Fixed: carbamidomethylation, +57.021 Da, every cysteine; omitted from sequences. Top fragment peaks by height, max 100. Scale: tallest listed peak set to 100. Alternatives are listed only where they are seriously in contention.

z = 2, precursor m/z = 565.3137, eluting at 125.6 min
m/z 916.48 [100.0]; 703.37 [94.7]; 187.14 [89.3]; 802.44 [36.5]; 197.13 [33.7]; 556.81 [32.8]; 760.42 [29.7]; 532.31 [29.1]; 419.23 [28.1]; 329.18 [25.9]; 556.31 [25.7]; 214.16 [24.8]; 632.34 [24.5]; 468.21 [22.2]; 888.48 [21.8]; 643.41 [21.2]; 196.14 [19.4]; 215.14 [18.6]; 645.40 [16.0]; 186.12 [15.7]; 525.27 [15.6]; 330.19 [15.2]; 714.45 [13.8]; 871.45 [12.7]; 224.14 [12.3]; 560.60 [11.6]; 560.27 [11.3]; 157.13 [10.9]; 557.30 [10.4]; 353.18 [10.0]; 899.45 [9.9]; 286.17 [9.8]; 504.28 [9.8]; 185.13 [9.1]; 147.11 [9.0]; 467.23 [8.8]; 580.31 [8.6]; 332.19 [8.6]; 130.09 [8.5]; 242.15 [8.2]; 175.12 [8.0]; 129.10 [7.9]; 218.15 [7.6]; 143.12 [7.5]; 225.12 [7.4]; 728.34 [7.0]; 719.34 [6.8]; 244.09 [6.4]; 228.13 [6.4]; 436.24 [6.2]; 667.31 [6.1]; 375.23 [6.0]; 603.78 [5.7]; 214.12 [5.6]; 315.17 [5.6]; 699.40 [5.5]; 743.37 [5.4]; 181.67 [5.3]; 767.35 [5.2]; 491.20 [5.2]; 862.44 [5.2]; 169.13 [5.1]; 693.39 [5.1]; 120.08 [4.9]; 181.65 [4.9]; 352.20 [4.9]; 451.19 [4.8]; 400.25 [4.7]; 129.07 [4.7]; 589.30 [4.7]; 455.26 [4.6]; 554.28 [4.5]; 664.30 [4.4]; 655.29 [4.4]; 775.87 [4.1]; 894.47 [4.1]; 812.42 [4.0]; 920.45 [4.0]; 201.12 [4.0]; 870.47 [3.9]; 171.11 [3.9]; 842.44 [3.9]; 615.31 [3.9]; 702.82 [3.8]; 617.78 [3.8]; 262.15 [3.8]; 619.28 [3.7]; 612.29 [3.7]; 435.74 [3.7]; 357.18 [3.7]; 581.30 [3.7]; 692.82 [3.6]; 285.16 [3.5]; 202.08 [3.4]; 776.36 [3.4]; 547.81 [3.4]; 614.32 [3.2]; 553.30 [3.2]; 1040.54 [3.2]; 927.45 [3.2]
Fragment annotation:
147.11  y1
218.15  y2
332.19  y3
419.23  y4
532.31  y5
645.40  y6
760.42  y7
888.48  y8
242.15  b2
129.10  y1-H2O
130.09  y1-NH3
201.12  y2-NH3
315.17  y3-NH3
870.47  y8-H2O
871.45  y8-NH3
435.74  y8-H2O²⁺
224.14  b2-H2O
225.12  b2-NH3
352.20  b3-H2O
353.18  b3-NH3
467.23  b4-H2O
468.21  b4-NH3
580.31  b5-H2O
693.39  b6-H2O
894.47  b8-H2O
214.16  a2
556.31  parent-H2O²⁺
357.18  int. LQD
556.81  parent-H2O²⁺ iso1
Best candidate: QLQDLLSNAK - 0.99
Modified residues: none
Elemental formula: C48H84N14O17
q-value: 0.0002
Protein: Transcription elongation factor GreA (greA, P9WMT9)
Position in protein: 66-75
Organism: Mycobacterium tuberculosis
Measured neutral mass: 1128.613 Da
Order taken from the database: Q1-L2
Apparently also in the isolation window: TLNVAQELSR (2+), giving y1 175.12, b2 215.14, y2 262.15, b3 329.18, y3 375.23, y4 504.28, y5 632.34, y6 703.37, y7 802.44, y8 916.48

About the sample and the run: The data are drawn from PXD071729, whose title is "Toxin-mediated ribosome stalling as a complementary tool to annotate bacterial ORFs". organism=Mycobacterium tuberculosis H37Rv. Peptides were generated by digestion with trypsin. The instrument was Orbitrap Eclipse.